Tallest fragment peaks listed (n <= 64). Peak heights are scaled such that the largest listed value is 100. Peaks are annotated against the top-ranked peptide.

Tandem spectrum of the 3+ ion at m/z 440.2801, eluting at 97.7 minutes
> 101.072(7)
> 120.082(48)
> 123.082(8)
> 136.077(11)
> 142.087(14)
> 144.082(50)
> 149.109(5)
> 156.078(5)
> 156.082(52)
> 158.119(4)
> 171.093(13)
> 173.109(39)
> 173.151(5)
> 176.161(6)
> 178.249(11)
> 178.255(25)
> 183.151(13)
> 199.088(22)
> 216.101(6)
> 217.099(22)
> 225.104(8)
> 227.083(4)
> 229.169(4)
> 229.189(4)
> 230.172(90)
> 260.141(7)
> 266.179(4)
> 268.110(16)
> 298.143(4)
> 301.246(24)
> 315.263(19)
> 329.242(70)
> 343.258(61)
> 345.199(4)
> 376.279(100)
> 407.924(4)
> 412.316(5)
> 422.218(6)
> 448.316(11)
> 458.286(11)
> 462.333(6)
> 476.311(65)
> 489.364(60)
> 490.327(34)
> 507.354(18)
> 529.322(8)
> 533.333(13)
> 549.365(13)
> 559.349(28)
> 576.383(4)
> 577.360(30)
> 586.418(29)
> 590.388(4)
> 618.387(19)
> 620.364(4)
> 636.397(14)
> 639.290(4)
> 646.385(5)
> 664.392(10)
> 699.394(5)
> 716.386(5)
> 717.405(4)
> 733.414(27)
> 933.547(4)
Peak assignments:
101.07: immonium Q
120.08: immonium F
230.17: whole tag
315.26: a1
343.26: b1
376.28: y1
462.33: a2
489.36: y2
490.33: b2
586.42: y3
590.39: a3
618.39: b3
716.39: b4-NH3
733.41: b4
Proposed sequence: (tmt)-LFQDPLK(tmt) 98%
Modified residues: a TMT 6/10/11-plex tag on the N-terminus and a TMT 6/10/11-plex tag on K7
Monoisotopic mass: 1317.8062 Da
Precursor error: +9.3 ppm
Intensity explained: 41%
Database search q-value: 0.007
Protein match: ABC transporter related (Dhaf_1945, B8FR70)
Protein positions: 85-91
Taxon: Desulfitobacterium hafniense
Precursor neutral mass: 1317.818 Da

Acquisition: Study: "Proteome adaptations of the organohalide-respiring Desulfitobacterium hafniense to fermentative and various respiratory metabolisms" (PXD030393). The sample was taken from Desulfitobacterium hafniense DCB-2. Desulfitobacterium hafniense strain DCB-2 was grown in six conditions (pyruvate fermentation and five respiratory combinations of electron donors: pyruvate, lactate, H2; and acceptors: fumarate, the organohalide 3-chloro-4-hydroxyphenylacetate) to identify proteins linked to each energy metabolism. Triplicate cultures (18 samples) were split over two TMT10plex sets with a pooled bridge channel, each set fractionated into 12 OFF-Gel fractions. Recorded for this sample: strain: DCB-2; material: cells; extract: OFF-Gel peptide fraction; fraction: 04. Proteins were cut into peptides with trypsin. MS instrument: Orbitrap Fusion Lumos | fragmentation: HCD.